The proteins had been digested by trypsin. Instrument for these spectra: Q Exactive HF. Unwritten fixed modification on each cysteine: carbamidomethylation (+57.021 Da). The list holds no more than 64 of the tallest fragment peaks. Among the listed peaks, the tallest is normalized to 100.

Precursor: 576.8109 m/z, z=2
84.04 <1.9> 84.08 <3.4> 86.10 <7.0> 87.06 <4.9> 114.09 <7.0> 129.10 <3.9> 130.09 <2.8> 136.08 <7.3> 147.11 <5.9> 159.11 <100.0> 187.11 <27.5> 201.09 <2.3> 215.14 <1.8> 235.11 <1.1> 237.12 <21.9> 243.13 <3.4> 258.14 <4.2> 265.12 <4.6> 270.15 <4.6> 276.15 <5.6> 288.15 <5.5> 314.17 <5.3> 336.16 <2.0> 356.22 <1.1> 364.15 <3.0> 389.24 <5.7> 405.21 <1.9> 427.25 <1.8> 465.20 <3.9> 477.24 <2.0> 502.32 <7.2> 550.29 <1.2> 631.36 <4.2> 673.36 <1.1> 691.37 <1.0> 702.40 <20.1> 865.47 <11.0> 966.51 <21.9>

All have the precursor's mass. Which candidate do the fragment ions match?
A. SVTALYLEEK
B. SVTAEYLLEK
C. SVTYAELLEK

C

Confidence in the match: 0.99
Interpreted peaks:
- y1, 147.11
- y2, 276.15
- y3, 389.24
- y4, 502.32
- y5, 631.36
- y6, 702.40
- y7, 865.47
- y8, 966.51
- b2, 187.11
- b3, 288.15
- y1-H2O, 129.10
- y1-NH3, 130.09
- y2-H2O, 258.14
- b3-H2O, 270.15
- a2, 159.11
- internal AE, 201.09
- internal EL-CO, 215.14
- internal YA, 235.11
- internal TY-CO, 237.12
- internal EL, 243.13
- internal TY, 265.12
- internal AEL, 314.17
- internal TYA, 336.16
- internal ELL, 356.22
- internal YAE, 364.15
- internal AELL, 427.25
- internal TYAE, 465.20
- internal YAEL, 477.24
- immonium E-H2O, 84.04
- immonium K-NH3, 84.08
- immonium L/I, 86.10
- immonium Y, 136.08